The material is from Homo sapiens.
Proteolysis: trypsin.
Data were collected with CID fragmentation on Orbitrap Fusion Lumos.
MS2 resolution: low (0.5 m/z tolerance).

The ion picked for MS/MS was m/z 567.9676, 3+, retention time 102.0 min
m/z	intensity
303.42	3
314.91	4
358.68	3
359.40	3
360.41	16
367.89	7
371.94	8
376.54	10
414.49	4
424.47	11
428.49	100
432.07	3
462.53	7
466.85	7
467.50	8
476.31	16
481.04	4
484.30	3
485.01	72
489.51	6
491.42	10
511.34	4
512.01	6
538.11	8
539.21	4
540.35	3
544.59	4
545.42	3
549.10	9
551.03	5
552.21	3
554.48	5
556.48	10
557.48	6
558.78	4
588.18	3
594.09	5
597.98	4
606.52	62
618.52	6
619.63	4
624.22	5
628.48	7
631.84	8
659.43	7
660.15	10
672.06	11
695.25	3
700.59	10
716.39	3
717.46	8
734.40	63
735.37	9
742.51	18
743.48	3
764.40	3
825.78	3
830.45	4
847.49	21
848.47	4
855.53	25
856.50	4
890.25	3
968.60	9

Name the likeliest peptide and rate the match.
(tmt)-QQAANLLQDMGQR (99%)

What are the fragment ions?
360.41 y3; 491.42 y4; 734.40 y6; 367.89 y6(2+); 847.49 y7; 424.47 y7(2+); 538.11 y9(2+); 628.48 b4; 742.51 b5; 855.53 b6; 428.49 b6(2+); 968.60 b7; 485.01 b7(2+); 549.10 b8(2+); 606.52 b9(2+); 672.06 b10(2+); 700.59 b11(2+); 735.37 y6 isotope; 743.48 b5 isotope; 848.47 y7 isotope; 856.50 b6 isotope

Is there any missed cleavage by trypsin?
No missed sites.

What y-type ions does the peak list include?
y3, y4, y6, y7 and y9.

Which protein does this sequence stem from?
Cyclin-T1 (CCNT1, O60563), residues 39 to 51.